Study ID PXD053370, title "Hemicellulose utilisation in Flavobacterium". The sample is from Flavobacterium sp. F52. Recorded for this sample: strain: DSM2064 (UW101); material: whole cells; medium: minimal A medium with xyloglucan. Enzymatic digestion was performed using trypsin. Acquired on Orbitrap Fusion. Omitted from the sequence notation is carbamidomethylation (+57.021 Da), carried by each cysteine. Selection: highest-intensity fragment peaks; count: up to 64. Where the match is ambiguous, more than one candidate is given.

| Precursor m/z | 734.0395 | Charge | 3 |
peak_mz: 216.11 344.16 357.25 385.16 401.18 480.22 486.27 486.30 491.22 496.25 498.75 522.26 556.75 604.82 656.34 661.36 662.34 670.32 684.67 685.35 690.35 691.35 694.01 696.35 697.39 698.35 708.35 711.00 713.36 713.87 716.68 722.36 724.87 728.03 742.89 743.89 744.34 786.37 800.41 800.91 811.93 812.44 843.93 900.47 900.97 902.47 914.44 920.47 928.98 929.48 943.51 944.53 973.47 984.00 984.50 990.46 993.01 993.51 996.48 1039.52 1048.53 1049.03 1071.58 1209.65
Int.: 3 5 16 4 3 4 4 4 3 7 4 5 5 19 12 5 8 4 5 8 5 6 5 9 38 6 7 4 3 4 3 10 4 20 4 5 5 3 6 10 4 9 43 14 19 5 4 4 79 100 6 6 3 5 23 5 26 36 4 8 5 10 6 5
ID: NTQGLSDYLHQVFPNEPLK
Posterior probability: 0.99
Could also be: none in contention
Formula: C99H150N26O31
Monoisotopic mass: 2199.0960 Da
Precursor mass error: +0.3 ppm
Bonds covered: 13 of 18
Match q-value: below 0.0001
Order not shown by the fragments: N1-T2, V12-F13, P14-N15, P17-K19
Peak annotations:
344.16 b3
357.25 y3
401.18 b4
486.30 y4
496.25 b5-H2O
556.75 b10-NH3²⁺
604.82 y10²⁺
661.36 y11²⁺
662.34 y17³⁺
670.32 b12-NH3²⁺
697.39 y6
728.03 parent-H2O³⁺
742.89 y12²⁺
800.41 y13²⁺
800.91 y13²⁺ isotope
843.93 y14²⁺
900.47 y15²⁺
900.97 y15²⁺ isotope
920.47 y16-NH3²⁺
928.98 y16²⁺
929.48 y16²⁺ isotope
943.51 y8
984.00 y17-H2O²⁺
984.50 y17-NH3²⁺
993.01 y17²⁺
993.51 y17²⁺ isotope
1071.58 y9